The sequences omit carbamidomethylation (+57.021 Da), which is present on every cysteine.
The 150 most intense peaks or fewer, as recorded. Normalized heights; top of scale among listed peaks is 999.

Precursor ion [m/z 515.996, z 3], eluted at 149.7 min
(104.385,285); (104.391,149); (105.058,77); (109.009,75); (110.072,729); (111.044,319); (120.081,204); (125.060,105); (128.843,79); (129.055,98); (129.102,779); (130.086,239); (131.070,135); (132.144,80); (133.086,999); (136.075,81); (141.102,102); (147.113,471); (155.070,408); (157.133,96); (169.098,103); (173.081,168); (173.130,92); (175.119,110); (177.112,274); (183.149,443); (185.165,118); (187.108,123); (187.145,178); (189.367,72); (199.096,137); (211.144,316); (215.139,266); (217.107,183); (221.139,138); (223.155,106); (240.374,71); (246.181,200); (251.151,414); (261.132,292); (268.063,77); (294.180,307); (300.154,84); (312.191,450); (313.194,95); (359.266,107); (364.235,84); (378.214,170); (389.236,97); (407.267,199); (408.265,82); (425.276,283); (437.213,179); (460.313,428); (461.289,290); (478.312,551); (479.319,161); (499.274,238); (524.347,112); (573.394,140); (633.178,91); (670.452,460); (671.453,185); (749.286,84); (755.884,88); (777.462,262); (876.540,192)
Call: KVIHLADVPITLVK
Estimated confidence: 0.99
Other candidates: none
Molecular formula: C73H128N18O18
Calculated monoisotopic mass: 1544.9654 Da
Explained intensity: 49%
Bond coverage: 8 of 13
Protein match: Universal stress family protein (L490_2690, A0ABR4RE04)
Location: 128-141
What each peak is:
110.07  imm H
129.10  y1-18
130.09  y1-17
147.11  y1
211.14  b2-17
246.18  y2
294.18  internal PIT-18
300.15  internal LAD
312.19  internal PIT
313.19  internal PIT M+1
359.27  y3
364.24  internal IHL
389.24  b7(2+)
425.28  internal PITL
437.21  internal HLAD
460.31  y4
461.29  b4-17
478.31  b4
479.32  b4 M+1
524.35  internal PITLV
573.39  y5
670.45  y6
671.45  y6 M+1
777.46  b7
876.54  b8

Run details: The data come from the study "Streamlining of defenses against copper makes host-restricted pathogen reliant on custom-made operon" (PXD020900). The biological source of the sample is Bordetella bronchiseptica. Sample details: material: cells; medium: Stainer-Scholte medium. The digestion used trypsin. Analysis was carried out on Q Exactive.